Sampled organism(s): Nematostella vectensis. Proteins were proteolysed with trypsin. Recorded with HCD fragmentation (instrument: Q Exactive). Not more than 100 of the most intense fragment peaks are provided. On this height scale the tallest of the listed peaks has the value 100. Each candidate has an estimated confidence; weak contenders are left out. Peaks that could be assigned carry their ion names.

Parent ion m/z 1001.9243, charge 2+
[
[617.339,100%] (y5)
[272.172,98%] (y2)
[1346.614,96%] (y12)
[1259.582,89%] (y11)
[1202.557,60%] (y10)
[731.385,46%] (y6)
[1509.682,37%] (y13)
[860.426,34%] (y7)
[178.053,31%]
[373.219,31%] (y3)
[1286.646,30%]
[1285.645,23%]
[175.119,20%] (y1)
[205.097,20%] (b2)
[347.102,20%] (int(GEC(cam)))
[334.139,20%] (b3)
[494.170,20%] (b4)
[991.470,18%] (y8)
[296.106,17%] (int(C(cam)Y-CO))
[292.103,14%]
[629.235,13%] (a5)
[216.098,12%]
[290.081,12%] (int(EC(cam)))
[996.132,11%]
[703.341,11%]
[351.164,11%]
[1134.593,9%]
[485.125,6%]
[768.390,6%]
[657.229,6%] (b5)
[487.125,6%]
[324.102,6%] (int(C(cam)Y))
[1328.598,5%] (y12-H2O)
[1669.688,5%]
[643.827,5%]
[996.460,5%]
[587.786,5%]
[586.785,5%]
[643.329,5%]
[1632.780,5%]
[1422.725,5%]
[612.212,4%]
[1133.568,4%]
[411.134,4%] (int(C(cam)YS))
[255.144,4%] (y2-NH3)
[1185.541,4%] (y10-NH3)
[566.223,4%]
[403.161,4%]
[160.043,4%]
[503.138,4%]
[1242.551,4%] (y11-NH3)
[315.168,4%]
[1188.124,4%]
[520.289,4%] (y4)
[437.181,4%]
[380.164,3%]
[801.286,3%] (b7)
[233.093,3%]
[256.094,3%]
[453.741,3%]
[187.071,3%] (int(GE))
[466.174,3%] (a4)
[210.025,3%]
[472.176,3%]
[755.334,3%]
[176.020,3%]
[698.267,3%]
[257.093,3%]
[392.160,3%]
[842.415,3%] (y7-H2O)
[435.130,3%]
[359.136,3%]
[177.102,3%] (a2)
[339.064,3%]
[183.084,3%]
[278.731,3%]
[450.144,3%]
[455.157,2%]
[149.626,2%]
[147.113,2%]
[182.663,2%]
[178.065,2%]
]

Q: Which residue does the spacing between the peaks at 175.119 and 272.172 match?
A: The peaks are 97.053 apart, matching proline (P) with residue mass 97.053.

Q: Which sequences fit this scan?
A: FGEC(cam)YSGPNMENPFTPR
Posterior probability: 99%
Close rivals: -

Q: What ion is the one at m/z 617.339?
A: m/z 617.339 is labelled y5, which refers to the last 5 residues (PFTPR), charge 1+.

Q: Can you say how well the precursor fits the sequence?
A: Error in ppm: -0.4 (calculated m/z 1001.9247).